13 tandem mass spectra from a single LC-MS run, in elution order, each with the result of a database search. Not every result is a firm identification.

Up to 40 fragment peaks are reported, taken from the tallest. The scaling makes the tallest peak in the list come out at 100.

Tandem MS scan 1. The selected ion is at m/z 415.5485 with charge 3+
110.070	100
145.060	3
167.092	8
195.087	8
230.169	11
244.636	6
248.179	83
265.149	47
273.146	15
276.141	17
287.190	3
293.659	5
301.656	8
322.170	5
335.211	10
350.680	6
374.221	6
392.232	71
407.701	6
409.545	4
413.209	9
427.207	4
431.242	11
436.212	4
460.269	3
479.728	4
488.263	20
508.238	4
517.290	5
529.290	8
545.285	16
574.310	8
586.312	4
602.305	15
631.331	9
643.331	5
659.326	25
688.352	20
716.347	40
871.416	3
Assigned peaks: no ion series assigned
Rank 1: unassigned

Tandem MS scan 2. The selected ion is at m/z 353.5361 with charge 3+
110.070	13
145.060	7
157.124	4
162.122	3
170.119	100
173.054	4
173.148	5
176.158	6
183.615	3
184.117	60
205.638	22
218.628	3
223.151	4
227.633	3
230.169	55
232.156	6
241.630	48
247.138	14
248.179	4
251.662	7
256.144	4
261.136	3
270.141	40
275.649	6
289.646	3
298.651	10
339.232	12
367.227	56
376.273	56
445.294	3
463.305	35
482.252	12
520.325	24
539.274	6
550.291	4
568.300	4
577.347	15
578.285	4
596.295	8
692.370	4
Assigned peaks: no ion series assigned
Rank 1: unidentified

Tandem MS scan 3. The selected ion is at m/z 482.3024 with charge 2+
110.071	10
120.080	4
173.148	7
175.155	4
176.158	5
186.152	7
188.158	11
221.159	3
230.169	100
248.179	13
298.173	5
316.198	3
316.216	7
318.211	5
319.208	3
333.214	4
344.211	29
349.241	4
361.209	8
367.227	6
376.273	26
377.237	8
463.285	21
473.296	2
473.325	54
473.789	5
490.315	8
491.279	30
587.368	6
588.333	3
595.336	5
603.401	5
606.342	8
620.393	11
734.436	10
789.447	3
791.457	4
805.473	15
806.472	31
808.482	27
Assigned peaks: no ion series assigned
Rank 1: none found

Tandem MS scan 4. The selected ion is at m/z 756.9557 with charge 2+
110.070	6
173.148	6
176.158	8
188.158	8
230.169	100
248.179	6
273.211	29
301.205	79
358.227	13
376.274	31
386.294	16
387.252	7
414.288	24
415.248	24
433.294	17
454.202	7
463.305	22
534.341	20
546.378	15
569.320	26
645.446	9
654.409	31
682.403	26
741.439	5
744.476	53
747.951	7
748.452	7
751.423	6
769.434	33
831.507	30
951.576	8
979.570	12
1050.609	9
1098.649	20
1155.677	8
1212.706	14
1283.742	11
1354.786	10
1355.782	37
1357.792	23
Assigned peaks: 376.27 -> y1 +K[TMT6plex], 463.31 -> y2 +S, 534.34 -> y3 +A, 744.48 -> y5 +PL, 831.51 -> y6 +S, 1155.68 -> y10, 1212.71 -> y11 +G, 301.21 -> b1 +[TMT6plex]-A, 358.23 -> b2 +G, 415.25 -> b3 +G, 569.32 -> b5 +PG, 682.40 -> b6 +I, 769.43 -> b7 +S, 979.57 -> b9 +PL, 1050.61 -> b10 +A, 751.42 -> b7-18, 273.21 -> a1, 387.25 -> a3, 654.41 -> a6, 741.44 -> a7, 951.58 -> a9, 747.95 -> prec-18(2+), 230.17 -> whole tag, 748.45 -> prec-18(2+) M+1
Rank 1: [TMT6plex]-AGGPGISPLASK[TMT6plex] (99%)

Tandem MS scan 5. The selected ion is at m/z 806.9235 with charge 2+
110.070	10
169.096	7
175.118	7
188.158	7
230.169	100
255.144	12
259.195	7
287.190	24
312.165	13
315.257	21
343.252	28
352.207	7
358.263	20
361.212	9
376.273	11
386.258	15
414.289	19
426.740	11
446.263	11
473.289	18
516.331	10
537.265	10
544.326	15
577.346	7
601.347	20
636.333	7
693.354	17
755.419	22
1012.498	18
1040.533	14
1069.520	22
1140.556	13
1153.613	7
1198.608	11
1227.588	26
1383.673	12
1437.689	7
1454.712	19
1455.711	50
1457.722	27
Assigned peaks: 175.12 -> y1 +R, 1012.50 -> y10, 1069.52 -> y11 +G, 1140.56 -> y12 +A, 1227.59 -> y13 +S, 287.19 -> b1 +[TMT6plex]-G, 386.26 -> b2 +V, 473.29 -> b3 +S, 544.33 -> b4 +A, 601.35 -> b5 +G, 755.42 -> b7 +PG, 1040.53 -> b10 +PMG, 1153.61 -> b11 +L, 255.14 -> y2-17, 312.17 -> y3-17, 259.20 -> a1, 358.26 -> a2, 516.33 -> a4, 230.17 -> whole tag
Rank 1: [TMT6plex]-GVSAGPGPMGLMGPR (99%)

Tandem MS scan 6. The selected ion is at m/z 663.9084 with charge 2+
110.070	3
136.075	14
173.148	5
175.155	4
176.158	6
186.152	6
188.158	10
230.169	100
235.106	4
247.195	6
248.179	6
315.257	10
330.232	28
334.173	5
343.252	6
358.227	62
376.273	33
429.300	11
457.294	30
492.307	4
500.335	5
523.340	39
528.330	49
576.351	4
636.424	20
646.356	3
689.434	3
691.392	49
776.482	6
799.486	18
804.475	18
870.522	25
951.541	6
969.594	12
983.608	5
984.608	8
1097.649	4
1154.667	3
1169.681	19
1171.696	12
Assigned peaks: 376.27 -> y1 +K[TMT6plex], 523.34 -> y2 +F, 636.42 -> y3 +I, 799.49 -> y4 +Y, 870.52 -> y5 +A, 969.59 -> y6 +V, 358.23 -> b1 +[TMT6plex]-Q, 457.29 -> b2 +V, 528.33 -> b3 +A, 691.39 -> b4 +Y, 804.48 -> b5 +I, 951.54 -> b6 +F, 330.23 -> a1, 429.30 -> a2, 500.34 -> a3, 776.48 -> a5, 235.11 -> AY internal, 334.17 -> VAY internal, 136.08 -> Imm-Y, 230.17 -> whole tag
Rank 1: [TMT6plex]-QVAYIFK[TMT6plex] (99%)

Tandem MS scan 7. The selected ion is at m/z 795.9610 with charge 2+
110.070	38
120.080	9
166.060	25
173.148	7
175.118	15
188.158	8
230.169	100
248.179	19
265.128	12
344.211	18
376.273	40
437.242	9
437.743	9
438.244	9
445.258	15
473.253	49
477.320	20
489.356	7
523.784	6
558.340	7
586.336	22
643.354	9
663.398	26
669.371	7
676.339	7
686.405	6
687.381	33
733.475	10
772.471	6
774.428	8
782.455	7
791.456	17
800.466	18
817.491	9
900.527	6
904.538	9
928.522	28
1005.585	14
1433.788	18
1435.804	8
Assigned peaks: 376.27 -> y1 +K[TMT6plex], 477.32 -> y2 +T, 663.40 -> y3 +W, 791.46 -> y4 +Q, 904.54 -> y5 +L, 1005.59 -> y6 +T, 344.21 -> b1 +[TMT6plex]-N, 473.25 -> b2 +E, 586.34 -> b3 +I, 687.38 -> b4 +T, 800.47 -> b5 +L, 928.52 -> b6 +Q, 774.43 -> y4-17, 669.37 -> b4-18, 782.46 -> b5-18, 445.26 -> a2, 558.34 -> a3, 772.47 -> a5, 900.53 -> a6, 230.17 -> whole tag
Rank 1: [TMT6plex]-NEITLQWTK[TMT6plex] (90%)

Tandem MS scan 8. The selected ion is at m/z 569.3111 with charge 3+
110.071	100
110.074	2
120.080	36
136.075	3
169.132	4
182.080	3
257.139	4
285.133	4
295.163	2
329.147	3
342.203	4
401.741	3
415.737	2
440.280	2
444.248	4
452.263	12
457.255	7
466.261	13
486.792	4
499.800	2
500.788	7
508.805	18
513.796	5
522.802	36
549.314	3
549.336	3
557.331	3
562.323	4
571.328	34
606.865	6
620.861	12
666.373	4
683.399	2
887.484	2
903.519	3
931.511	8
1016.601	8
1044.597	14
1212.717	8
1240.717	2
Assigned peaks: no ion series assigned
Rank 1: unassigned

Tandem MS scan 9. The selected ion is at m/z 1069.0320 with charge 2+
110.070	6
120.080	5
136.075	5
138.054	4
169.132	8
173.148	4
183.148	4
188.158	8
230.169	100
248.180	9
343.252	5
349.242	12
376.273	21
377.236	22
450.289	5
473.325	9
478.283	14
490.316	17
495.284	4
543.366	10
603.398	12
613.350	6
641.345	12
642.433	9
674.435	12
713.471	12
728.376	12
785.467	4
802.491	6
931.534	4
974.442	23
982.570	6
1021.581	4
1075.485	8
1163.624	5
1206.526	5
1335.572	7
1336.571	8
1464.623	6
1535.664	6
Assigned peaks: 376.27 -> y1 +K[TMT6plex], 490.32 -> y2 +N, 603.40 -> y3 +L, 674.44 -> y4 +A, 802.49 -> y5 +Q, 931.53 -> y6 +E, 1163.62 -> y8 +TM, 377.24 -> b1 +[TMT6plex]-F, 478.28 -> b2 +T, 641.35 -> b3 +Y, 728.38 -> b4 +S, 974.44 -> b6 +MD, 1075.49 -> b7 +T, 1206.53 -> b8 +M, 1335.57 -> b9 +E, 785.47 -> y5-17, 349.24 -> a1, 450.29 -> a2, 613.35 -> a3, 120.08 -> Imm-F, 136.08 -> Imm-Y, 230.17 -> whole tag, 1336.57 -> b9 M+1
Rank 1: [TMT6plex]-FTYSMDTMEQALNK[TMT6plex] (98%)

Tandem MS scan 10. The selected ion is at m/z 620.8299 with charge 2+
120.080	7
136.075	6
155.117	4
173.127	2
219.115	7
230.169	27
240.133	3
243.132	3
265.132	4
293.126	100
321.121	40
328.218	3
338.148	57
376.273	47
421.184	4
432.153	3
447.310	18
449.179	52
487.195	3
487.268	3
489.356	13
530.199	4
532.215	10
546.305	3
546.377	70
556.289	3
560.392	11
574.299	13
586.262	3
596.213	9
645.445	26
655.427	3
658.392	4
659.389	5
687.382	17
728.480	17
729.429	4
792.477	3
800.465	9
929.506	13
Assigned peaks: no ion series assigned
Rank 1: unidentified

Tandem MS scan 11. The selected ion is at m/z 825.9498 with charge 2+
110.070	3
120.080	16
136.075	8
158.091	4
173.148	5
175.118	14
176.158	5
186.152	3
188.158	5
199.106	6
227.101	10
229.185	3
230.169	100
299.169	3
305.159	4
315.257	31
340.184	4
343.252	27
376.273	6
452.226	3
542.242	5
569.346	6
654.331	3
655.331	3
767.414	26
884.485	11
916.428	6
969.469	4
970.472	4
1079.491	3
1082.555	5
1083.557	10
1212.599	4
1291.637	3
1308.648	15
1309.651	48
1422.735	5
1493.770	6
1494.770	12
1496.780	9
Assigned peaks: 175.12 -> y1 +R, 654.33 -> y5, 767.41 -> y6 +L, 969.47 -> y8 +SD, 1082.56 -> y9 +L, 1308.65 -> y11 +PE, 343.25 -> b1 +[TMT6plex]-L, 569.35 -> b3 +PE, 884.49 -> b6 +LSD, 158.09 -> y1-17, 305.16 -> y2-17, 452.23 -> y3-17, 315.26 -> a1, 299.17 -> LGQ internal, 340.18 -> PEL internal, 542.24 -> PELSD internal, 120.08 -> Imm-F, 230.17 -> whole tag, 970.47 -> y8 M+1
Rank 1: [TMT6plex]-LPELSDLGQFFR (99%)

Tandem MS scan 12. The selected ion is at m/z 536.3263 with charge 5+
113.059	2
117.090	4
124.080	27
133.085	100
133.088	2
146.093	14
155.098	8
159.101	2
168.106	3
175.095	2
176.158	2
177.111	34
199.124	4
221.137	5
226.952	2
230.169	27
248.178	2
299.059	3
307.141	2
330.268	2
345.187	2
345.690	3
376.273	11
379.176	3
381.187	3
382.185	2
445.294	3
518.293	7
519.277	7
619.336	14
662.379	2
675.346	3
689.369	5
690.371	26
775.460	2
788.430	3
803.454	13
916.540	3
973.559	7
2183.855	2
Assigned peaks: no ion series assigned
Rank 1: unidentified

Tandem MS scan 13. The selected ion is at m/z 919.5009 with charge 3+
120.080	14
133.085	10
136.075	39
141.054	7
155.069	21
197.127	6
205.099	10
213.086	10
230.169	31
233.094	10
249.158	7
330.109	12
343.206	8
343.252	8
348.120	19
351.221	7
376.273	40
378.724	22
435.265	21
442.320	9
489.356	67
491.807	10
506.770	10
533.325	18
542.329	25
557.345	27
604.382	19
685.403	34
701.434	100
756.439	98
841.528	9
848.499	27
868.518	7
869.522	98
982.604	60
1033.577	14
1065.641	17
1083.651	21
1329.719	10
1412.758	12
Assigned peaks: no ion series assigned
Rank 1: no reliable match

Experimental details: For digestion, trypsin was used. The experiment used HCD for fragmentation.